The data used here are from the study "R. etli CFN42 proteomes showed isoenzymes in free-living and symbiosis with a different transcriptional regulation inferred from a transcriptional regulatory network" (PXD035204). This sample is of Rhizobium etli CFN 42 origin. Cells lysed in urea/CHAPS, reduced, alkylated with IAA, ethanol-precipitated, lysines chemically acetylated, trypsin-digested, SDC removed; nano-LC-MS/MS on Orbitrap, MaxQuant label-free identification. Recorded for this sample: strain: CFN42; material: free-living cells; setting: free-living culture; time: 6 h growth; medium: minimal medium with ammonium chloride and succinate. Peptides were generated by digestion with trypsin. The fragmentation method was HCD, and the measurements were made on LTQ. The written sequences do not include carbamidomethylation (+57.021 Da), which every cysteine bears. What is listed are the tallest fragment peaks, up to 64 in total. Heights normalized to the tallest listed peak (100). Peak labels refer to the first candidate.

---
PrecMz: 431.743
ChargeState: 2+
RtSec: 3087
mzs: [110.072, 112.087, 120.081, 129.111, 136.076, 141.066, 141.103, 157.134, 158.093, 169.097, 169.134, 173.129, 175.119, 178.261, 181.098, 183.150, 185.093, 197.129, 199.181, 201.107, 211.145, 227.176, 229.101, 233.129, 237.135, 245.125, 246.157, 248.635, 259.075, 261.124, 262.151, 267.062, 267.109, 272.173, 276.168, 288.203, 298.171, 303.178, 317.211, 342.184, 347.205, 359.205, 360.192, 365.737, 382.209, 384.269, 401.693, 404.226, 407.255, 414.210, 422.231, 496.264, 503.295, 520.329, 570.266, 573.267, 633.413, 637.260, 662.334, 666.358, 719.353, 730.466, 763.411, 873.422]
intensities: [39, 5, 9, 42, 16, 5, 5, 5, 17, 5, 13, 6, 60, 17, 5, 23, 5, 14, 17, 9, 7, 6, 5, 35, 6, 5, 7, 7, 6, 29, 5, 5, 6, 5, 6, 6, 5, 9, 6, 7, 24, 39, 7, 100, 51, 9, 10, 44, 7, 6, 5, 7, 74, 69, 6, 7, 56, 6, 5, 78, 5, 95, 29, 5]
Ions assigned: 175.119 is y1+, 246.157 is y2+, 347.205 is y3+, 404.226 is y4+, 503.295 is y5+, 666.358 is y6+, 763.411 is y7+, 382.209 is y7++, 197.129 is b2+, 360.192 is b3+, 158.093 is y1-NH3+, 342.184 is b3-H2O+, 169.134 is a2+, 112.087 is immonium R-NH3, 136.076 is immonium Y
Best candidate: VPYVGTAR (confidence 99%)
PTMs: none
Molecular formula: C39H63N11O11
Explained intensity: 36%
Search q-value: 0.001
Precursor neutral mass: 861.471 Da